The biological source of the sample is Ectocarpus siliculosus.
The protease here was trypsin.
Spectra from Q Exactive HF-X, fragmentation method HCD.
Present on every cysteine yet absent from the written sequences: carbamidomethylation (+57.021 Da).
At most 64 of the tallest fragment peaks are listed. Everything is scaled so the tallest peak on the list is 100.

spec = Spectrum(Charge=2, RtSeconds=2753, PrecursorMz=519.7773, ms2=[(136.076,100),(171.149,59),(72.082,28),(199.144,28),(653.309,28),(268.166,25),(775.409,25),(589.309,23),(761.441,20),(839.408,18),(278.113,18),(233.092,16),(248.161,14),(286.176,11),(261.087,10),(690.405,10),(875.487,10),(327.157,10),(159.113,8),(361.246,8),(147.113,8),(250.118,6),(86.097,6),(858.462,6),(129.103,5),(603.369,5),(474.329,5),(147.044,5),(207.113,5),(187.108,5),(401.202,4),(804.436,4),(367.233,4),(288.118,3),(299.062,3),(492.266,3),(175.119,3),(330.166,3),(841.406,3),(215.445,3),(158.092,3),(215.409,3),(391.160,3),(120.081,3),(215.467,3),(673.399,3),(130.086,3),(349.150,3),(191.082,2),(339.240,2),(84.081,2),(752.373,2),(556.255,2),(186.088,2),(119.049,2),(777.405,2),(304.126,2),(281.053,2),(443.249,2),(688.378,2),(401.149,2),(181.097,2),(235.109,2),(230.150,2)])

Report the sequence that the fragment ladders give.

For the precursor at m/z 519.7773 in charge state 2+, the neutral mass is 1037.540 Da.

Beginning at water plus a proton (19.018), read the y ions from the C-terminus:
y1 147.113: +128.095 = K
y2 248.161: +101.048 = T
y3 361.246: +113.085 = L/I
y4 474.329: +113.083 = L/I
y5 603.369: +129.040 = E
y6 690.405: +87.036 = S
y7 761.441: +71.036 = A
y8 875.487: +114.046 = N
From the last y ion up to MH+: 163.06 = Y

b series (read from the N-terminus; start 1.007, a proton):
b2 278.113: +277.106 = a gap that fits N + Y (order open)
b3 349.150: +71.037 = A

YNASELLTK, calculated mass 1037.539 Da, is the peptide that was matched. The masses do not tell L from I, so that choice is not read from the ladders.

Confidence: 99%
Ions assigned: imm K-NH3 84.08 | imm L/I 86.10 | y1-H2O 129.10 | y1-NH3 130.09 | imm Y 136.08 | y1 147.11 | y2-H2O 230.15 | y2 248.16 | a2 250.12 | b2-NH3 261.09 | b2 278.11 | internal-ASE 288.12 | internal-SEL 330.17 | b3 349.15 | y3 361.25 | internal-ASEL 401.20 | internal-SELL 443.25 | y4 474.33 | y5 603.37 | y6 690.41 | y7 761.44 | y8-NH3 858.46 | y8 875.49